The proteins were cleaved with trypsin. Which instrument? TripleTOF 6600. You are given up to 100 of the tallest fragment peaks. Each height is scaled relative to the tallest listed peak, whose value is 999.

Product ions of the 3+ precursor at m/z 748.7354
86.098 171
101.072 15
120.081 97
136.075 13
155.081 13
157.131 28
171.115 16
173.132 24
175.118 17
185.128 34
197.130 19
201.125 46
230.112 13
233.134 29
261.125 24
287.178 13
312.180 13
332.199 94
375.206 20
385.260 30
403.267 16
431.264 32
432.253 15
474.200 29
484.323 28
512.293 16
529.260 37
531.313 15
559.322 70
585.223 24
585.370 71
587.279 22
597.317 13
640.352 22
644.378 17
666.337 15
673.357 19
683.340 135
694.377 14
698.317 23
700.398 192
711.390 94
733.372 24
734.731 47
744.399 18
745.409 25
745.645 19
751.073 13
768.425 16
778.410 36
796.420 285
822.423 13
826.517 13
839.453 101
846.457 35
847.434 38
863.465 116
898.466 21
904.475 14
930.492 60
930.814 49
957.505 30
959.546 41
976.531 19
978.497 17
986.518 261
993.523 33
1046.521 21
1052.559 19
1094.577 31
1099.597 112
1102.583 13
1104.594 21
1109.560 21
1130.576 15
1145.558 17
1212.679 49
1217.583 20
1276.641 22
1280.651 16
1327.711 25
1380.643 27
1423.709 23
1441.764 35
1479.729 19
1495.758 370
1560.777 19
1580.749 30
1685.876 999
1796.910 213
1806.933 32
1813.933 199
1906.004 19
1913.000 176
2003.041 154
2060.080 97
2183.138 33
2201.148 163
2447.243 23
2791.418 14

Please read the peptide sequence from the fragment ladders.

The neutral mass is 2243.184 Da for the 3+ precursor at m/z 748.7354.

y ladder from the C-terminus, baseline water + proton = 19.018:
y1 175.118: +156.100 = R
y2 312.180: +137.062 = H
y4 512.293: +200.113 = a gap that could be L/I + S, or T + V
y5 640.352: +128.059 = Q
y6 711.390: +71.038 = A
y7 839.453: +128.063 = Q
y8 986.518: +147.065 = F
y9 1099.597: +113.079 = L/I
y10 1212.679: +113.082 = L/I
y11 1327.711: +115.032 = D
y12 1441.764: +114.053 = N
y14 1685.876: +244.112 = a gap that could be F + P, or L/I + M
y15 1813.933: +128.057 = Q
y16 1913.000: +99.067 = V
y17 2060.080: +147.080 = F
Intact peptide (MH+) less the final y ion: 184.11 = a gap that could be A + L/I

b ions in order from the N-terminus, measured from a proton (1.007):
b2 185.128: +184.121 = a gap that could be A + L/I
b3 332.199: +147.071 = F
b4 431.264: +99.065 = V
b5 559.322: +128.058 = Q

Reading, N- to C-terminus: {184.121}FVQ{244.112}NDLLFQAQ{200.113}HR (unresolved stretches are given as masses). Read L as L or I.

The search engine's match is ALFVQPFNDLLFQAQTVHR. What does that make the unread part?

184.121: AL, 184.121 by calculation
244.112: PF, 244.121 by calculation
200.113: TV, 200.116 by calculation
The whole peptide comes to 2243.185 Da, against 2243.184 measured.

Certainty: 99%
What each peak is: 1685.876 y14 | 986.518 y8 | 1796.910 y15-NH3 | 1813.933 y15 | 1913.000 y16 | 86.098 imm(L/I) | 1099.597 y9 | 839.453 y7 | 120.081 imm(F) | 2060.080 y17 | 711.390 y6 | 332.199 b3 | 559.322 b5 | 1212.679 y10 | 201.125 int. TV | 1441.764 y12 | 185.128 b2 | 431.264 b4 | 474.200 int. PFND | 157.131 a2 | 1327.711 y11 | 640.352 y5 | 587.279 int. PFNDL | 898.466 y15-H2O 2+ | 175.118 y1 | 403.267 a4 | 512.293 y4 | 101.072 imm(Q) | 822.423 y7-NH3 | 312.180 y2 | 230.112 int. QT